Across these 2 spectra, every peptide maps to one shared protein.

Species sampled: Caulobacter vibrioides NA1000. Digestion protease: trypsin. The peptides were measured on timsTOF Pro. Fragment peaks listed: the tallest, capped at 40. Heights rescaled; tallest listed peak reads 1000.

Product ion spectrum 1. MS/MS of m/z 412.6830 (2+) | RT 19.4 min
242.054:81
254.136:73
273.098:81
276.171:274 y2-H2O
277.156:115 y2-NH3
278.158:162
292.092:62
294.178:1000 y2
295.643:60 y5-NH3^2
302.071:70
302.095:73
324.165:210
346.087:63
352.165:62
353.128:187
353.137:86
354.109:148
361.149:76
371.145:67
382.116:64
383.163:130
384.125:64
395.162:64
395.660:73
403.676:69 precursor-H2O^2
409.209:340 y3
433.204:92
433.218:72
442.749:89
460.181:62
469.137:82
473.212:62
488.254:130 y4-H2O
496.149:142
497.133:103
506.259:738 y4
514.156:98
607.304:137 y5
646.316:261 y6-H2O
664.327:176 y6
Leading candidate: C[Carbamidomethyl]GTPDFK
Reliability: 0.99

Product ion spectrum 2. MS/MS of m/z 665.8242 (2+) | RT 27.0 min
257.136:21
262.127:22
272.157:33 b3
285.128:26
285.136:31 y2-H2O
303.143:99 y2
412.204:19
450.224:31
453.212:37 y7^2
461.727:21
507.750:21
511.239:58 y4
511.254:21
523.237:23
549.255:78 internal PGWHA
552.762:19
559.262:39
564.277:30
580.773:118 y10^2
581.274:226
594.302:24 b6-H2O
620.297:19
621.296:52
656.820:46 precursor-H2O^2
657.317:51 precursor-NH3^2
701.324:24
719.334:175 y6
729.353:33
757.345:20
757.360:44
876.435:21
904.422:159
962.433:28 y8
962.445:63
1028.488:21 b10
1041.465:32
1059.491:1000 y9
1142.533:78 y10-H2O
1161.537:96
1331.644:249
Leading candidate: GLTPGWHAAHFH
Reliability: 0.99

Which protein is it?
Superoxide dismutase [Cu-Zn] (sodC, P20379).

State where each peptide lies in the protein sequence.
GLTPGWHAAHFH (59-70), CGTPDFK (75-81).

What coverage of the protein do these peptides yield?
Out of 174 residues, 19; that is 11%.